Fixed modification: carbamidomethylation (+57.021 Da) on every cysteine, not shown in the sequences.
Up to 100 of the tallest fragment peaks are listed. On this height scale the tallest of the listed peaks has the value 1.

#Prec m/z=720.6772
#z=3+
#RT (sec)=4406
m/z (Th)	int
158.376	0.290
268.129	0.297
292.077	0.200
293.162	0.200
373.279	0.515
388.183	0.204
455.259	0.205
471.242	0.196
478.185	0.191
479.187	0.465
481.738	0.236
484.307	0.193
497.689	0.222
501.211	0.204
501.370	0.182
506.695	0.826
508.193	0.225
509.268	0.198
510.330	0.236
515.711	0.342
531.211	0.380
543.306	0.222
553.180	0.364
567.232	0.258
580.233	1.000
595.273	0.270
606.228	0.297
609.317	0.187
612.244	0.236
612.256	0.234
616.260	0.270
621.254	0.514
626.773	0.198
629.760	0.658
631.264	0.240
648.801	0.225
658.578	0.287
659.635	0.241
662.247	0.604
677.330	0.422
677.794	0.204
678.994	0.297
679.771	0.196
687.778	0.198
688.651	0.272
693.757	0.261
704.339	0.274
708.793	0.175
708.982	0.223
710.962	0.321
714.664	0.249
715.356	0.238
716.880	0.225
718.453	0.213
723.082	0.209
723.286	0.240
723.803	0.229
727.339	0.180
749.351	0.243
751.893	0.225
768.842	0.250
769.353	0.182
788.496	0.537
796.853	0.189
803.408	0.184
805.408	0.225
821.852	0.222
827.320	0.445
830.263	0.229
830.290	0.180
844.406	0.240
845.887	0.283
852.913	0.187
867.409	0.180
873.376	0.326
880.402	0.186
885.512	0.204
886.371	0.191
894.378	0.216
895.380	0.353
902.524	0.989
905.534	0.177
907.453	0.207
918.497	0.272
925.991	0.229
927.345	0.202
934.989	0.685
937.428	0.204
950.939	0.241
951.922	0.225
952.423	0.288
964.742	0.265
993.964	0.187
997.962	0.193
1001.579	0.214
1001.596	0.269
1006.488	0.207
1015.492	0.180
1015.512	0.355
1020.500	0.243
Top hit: MCNFHHQGFVDAITELLK (high, 99%)
PTMs: only the fixed ones
Elemental formula: C96H146N26O27S2
Precursor mass error: -9.0 ppm
Bond coverage: 9 of 17
Observed mass: 2159.010 Da
Order not shown by the fragments: M1-C2, N3-F4, D11-E15, L17-K18
Assignments: 580.233 is b9++ | 902.524 is y8 | 506.695 is b8++ | 934.989 is y16++ | 629.760 is b10++ | 373.279 is y3 | 621.254 is b10-NH3++ | 827.320 is b6 | 553.180 is b4 | 1001.596 is y9 | 950.939 is b16++ | 925.991 is y16-H2O++ | 497.689 is b8-H2O++ | 894.378 is b15++ | 1006.488 is y17-NH3++ | 292.077 is b2 | 484.307 is y4-H2O | 478.185 is b7++

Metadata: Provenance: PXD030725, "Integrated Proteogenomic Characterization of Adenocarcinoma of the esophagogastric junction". Biological source: Homo sapiens. Tissue ground under liquid nitrogen, lysed, TCA precipitated, trypsin digested; phosphopeptides enriched by IMAC; nanoElute reversed-phase gradient, timsTOF Pro in PASEF mode. The sample: material: esophagogastric junction tissue. Digested with trypsin.